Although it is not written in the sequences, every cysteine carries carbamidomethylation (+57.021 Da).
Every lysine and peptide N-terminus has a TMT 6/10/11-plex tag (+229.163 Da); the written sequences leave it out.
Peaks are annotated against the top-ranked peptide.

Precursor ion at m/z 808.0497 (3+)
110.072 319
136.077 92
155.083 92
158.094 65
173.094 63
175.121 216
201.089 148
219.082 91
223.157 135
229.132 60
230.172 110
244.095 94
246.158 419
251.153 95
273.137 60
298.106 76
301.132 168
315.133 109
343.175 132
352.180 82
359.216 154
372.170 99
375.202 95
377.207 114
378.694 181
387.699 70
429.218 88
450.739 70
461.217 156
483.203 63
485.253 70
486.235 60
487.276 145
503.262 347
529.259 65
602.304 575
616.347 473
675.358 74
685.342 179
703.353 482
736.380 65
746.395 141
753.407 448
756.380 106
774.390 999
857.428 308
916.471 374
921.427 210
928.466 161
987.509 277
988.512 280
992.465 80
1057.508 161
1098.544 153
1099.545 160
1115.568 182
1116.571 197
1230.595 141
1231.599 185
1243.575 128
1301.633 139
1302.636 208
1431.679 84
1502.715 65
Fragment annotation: 175.121 [y1 +R] | 246.158 [y2 +A] | 375.202 [y3 +E] | 503.262 [y4 +Q] | 616.347 [y5 +I] | 753.407 [y6 +H] | 377.207 [y6++] | 916.471 [y7 +Y] | 987.509 [y8 +A] | 1115.568 [y9 +Q] | 1230.595 [y10 +D] | 1301.633 [y11 +A] | 359.216 [b1 +E] | 487.276 [b2 +Q] | 602.304 [b3 +D] | 703.353 [b4 +T] | 774.390 [b5 +A] | 921.427 [b6 +M[+15.9949]] | 992.465 [b7 +A] | 158.094 [y1-NH3] | 229.132 [y2-NH3] | 485.253 [y4-H2O] | 486.235 [y4-NH3] | 736.380 [y6-NH3] | 1098.544 [y9-NH3] | 685.342 [b4-H2O] | 756.380 [b5-H2O] | 857.428 [b6-CH4SO] | 928.466 [b7-CH4SO] | 1057.508 [b8-CH4SO] | 1243.575 [b10-CH4SO] | 675.358 [a4] | 746.395 [a5] | 155.083 [internal-TA-H2O] | 173.094 [internal-TA] | 201.089 [internal-AE] | 219.082 [internal-AM[+15.9949]] | 223.157 [internal-HI-CO] | 244.095 [internal-QD] | 251.153 [internal-HI] | 273.137 [internal-YH-CO] | 301.132 [internal-YH] | 315.133 [internal-ADQ] | 372.170 [internal-AYH] | 110.072 [Imm-H] | 136.077 [Imm-Y] | 230.172 [cleaved tag] | 988.512 [y8 13C] | 1099.545 [y9-NH3 13C] | 1116.571 [y9 13C] | 1231.599 [y10 13C] | 1302.636 [y11 13C]
Match: EQDTAM[+15.9949]AEADQAYHIQEAR
Match confidence: 99%
Molecular formula: C97[13C]4H157N28[15N]O38S
Calculated mass: 2421.1070 Da
Error: +8.4 ppm
Share of listed intensity explained: 90%
Species: Desulfitobacterium hafniense
Residues whose order the peaks leave open: none

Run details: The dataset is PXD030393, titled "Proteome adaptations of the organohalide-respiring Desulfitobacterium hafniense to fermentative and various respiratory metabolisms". organism=Desulfitobacterium hafniense DCB-2. Conditions of this sample: strain: DCB-2; material: cells; extract: OFF-Gel peptide fraction; fraction: 01. Protease used: trypsin. How were the spectra acquired? On Orbitrap Fusion Lumos, using HCD.